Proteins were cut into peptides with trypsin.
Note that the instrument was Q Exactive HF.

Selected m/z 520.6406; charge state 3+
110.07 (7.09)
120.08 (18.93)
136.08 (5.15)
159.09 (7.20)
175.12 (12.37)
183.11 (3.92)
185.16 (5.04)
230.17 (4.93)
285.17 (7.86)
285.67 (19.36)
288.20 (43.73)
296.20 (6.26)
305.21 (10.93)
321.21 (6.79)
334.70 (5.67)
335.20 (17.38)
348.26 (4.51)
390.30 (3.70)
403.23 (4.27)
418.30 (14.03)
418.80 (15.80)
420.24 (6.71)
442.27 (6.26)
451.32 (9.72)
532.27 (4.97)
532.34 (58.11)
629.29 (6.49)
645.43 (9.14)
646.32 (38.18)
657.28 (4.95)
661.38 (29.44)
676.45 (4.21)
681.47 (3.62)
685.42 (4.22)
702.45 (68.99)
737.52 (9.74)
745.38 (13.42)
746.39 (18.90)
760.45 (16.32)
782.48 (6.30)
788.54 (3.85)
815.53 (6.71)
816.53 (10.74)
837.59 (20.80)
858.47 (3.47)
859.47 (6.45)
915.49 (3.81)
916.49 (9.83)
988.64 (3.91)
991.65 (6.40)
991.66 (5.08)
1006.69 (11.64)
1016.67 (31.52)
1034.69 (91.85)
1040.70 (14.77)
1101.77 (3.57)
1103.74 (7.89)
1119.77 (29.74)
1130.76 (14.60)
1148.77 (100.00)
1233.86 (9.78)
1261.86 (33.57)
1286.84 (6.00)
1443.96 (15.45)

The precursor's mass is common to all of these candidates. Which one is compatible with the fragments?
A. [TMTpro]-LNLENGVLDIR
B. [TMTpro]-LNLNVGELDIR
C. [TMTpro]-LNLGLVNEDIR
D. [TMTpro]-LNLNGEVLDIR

Best fit: C

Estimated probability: 0.99
Peak labels: 702.45 (b_4) | 532.34 (b_2) | 288.20 (y_2) | 646.32 (y_5) | 418.30 (b_1) | 745.38 (y_6) | 175.12 (y_1) | 305.21 (intact tag) | 645.43 (b_3) | 815.53 (b_5) | 629.29 (y_5-NH3) | 532.27 (y_4) | 403.23 (y_3) | 685.42 (b_4-NH3) | 915.49 (y_8) | 390.30 (a_1) | 858.47 (y_7)